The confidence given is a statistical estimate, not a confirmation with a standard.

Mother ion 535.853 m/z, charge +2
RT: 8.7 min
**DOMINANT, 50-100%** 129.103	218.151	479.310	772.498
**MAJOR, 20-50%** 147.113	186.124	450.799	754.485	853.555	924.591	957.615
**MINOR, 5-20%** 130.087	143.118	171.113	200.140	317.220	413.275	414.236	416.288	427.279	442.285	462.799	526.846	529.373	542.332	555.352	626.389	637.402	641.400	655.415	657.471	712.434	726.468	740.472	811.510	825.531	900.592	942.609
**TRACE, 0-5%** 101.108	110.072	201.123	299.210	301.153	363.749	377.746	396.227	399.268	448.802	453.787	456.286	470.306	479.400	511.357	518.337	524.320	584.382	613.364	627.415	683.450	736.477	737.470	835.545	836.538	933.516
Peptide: LGKDKIVVAK (99%)
Elemental formula: C49H91N13O13
Share of listed intensity explained: 85%
Cleavages seen: 9 of 9
Source protein: OmpA family protein (DVU_1422, Q72C62)
Residues: 67-76
Organism: Nitratidesulfovibrio vulgaris
Neutral mass: 1069.691 Da
Residues whose order the peaks leave open: none
Peaks accounted for:
147.113 y1
218.151 y2
317.220 y3
416.288 y4
529.373 y5
657.471 y6
772.498 y7
900.592 y8
450.799 y8++
957.615 y9
479.310 y9++
171.113 b2
299.210 b3
414.236 b4
542.332 b5
655.415 b6
754.485 b7
377.746 b7++
853.555 b8
427.279 b8++
924.591 b9
462.799 b9++
129.103 y1-H2O
130.087 y1-NH3
200.140 y2-H2O
201.123 y2-NH3
442.285 y8-NH3++
470.306 y9-H2O++
396.227 b4-H2O
524.320 b5-H2O
637.402 b6-H2O
736.477 b7-H2O
835.545 b8-H2O
143.118 a2
526.846 parent-H2O++
186.124 internal GK
301.153 internal GKD
456.286 internal DKIV
101.108 immonium K

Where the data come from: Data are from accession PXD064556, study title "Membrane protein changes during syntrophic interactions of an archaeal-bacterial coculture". Species in the dataset: Nitratidesulfovibrio vulgaris str. Hildenborough and Methanococcus maripaludis S2. Cleavage enzyme: trypsin. Instrument: Orbitrap Exploris 480; fragmentation: HCD.